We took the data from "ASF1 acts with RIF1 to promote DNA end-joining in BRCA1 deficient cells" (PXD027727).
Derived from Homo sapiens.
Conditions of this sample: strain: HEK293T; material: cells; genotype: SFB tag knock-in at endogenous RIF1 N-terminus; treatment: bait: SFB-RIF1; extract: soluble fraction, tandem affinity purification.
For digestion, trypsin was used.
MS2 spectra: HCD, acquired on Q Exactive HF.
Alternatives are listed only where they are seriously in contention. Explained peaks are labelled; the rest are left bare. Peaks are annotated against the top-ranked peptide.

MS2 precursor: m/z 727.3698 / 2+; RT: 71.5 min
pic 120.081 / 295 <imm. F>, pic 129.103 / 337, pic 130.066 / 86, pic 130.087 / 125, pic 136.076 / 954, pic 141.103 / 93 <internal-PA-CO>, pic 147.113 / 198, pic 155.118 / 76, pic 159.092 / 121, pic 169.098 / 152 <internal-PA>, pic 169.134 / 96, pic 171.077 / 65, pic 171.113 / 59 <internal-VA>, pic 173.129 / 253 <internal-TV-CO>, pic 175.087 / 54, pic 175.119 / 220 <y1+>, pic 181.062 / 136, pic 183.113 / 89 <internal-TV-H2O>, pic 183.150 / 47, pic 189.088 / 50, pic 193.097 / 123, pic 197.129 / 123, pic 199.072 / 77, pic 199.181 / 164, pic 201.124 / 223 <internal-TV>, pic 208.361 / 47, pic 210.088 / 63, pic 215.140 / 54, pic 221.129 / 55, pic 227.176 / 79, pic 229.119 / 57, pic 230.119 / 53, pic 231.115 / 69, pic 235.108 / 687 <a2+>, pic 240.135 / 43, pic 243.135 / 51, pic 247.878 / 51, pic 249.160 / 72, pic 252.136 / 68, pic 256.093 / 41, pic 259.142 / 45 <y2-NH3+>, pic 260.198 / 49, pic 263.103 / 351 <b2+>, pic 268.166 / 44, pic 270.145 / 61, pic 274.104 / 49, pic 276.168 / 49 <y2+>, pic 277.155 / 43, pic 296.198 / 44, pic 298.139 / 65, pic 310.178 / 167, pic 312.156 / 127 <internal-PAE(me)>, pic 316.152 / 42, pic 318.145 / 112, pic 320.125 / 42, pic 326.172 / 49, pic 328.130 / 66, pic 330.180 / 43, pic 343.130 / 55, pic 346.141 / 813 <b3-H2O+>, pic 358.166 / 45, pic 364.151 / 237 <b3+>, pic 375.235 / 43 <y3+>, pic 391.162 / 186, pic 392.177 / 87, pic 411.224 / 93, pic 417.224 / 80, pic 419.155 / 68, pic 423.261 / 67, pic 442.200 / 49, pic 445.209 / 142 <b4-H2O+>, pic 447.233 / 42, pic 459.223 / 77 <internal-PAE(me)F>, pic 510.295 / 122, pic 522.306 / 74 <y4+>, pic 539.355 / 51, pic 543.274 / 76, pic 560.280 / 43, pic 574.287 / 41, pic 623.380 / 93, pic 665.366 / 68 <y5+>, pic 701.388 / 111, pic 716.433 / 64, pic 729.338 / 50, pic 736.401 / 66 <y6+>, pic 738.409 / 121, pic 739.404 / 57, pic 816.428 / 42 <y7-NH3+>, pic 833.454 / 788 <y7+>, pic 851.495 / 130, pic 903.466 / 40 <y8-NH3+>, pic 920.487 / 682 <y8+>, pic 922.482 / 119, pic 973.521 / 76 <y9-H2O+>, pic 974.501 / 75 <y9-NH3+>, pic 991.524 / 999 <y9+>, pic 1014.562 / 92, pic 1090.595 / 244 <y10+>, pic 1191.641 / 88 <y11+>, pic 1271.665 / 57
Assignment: DFTVASPAE(me)FVTR
Probability correct: 90%
PTMs: methylation on E9
Theoretical neutral mass: 1452.7249 Da
Precursor mass error: +0.1 ppm
Share of listed intensity explained: 52%
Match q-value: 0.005
Measured neutral mass: 1452.725 Da